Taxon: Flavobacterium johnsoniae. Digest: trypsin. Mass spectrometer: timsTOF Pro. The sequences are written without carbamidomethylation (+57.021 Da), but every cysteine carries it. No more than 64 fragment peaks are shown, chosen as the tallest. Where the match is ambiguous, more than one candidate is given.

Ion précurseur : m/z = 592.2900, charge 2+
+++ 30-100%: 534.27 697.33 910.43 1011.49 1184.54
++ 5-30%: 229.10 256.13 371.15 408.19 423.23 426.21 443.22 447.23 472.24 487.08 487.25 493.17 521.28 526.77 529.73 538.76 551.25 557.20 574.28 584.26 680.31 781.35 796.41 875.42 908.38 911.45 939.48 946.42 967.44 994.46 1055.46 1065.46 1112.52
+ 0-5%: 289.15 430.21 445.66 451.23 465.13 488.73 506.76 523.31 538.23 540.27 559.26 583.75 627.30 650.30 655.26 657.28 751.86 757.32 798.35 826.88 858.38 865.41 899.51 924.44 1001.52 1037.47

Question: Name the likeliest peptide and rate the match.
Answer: ATTNVYSWNK
Match probability: 99%

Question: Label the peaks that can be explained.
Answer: 256.13 [b3-H2O+]; 371.15 [b4-NH3+]; 430.21 [y3-NH3+]; 447.23 [y3+]; 487.25 [b5+]; 534.27 [y4+]; 680.31 [y5-NH3+]; 697.33 [y5+]; 994.46 [y8-NH3+]; 1011.49 [y8+]; 1037.47 [b9+]